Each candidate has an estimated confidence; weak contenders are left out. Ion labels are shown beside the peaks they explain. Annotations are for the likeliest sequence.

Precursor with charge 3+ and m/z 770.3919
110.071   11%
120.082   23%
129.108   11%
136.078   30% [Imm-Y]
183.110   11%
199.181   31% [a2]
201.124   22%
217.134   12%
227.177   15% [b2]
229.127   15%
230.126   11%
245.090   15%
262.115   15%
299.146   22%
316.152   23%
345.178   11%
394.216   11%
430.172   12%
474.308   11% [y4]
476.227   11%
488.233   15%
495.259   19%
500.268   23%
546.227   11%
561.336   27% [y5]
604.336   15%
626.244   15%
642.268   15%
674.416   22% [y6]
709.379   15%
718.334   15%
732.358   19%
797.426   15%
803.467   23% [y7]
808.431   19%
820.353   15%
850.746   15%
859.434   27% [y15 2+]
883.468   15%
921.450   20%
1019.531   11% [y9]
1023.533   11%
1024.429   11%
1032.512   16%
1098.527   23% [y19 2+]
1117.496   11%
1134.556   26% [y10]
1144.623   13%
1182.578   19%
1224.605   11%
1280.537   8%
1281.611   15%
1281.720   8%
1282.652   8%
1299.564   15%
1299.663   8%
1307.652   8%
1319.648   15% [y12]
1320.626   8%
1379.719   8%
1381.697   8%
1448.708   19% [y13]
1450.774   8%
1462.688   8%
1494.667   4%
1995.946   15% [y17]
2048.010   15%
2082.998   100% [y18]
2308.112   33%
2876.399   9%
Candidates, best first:
1. LISYDLREGQDSEELSSLVR, almost certain
Elemental formula: C98H161N27O37 | Calculated monoisotopic mass: 2308.1547 Da | Cleavages seen: 12 of 19 | Neutral mass: 2308.154 Da | Residues whose order the peaks leave open: Y4-D5, L6-R7, G9-Q10, S12-E13, S17-R20

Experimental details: Material from Sus scrofa domesticus was analysed. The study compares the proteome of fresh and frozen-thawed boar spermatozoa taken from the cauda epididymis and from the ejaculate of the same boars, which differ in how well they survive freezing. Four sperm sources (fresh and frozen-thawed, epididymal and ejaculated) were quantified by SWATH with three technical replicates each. Experimental condition: material: spermatozoa. Digestion was done with trypsin. Note that the instrument was TripleTOF 5600.